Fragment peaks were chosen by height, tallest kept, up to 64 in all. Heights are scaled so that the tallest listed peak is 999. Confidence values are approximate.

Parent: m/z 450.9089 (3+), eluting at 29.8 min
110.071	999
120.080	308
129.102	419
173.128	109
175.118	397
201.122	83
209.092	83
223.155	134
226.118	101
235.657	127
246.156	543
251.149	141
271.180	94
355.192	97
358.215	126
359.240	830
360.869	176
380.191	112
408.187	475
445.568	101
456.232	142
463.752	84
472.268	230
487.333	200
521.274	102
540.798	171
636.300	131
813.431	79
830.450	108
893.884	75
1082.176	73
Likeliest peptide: (+27.99)-ELHLDNNKLAR, probability 90%
Mods: formylation on the N-terminus
Theoretical neutral mass: 1349.7052 Da
Cleavages seen: 8 of 10
Neutral mass: 1349.705 Da
Residues whose order the peaks leave open: E1-L2
Fragment annotation:
* 110.071 = Imm-H
* 175.118 = y1
* 223.155 = LH-CO internal
* 235.657 = y4-NH3++
* 246.156 = y2
* 251.149 = LH internal
* 358.215 = y6++
* 359.240 = y3
* 360.869 = y9+++
* 380.191 = a3
* 408.187 = b3
* 463.752 = y8-NH3++
* 472.268 = y8++
* 487.333 = y4
* 521.274 = b4
* 540.798 = y9++
* 636.300 = b5
* 813.431 = y7-NH3
* 830.450 = y7

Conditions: The sample derives from Homo sapiens. Conditions of this sample: material: intervertebral disc; clinical group: degenerative disc disease. Enzyme: trypsin. The instrument in this experiment was Q Exactive HF; ions were fragmented by HCD.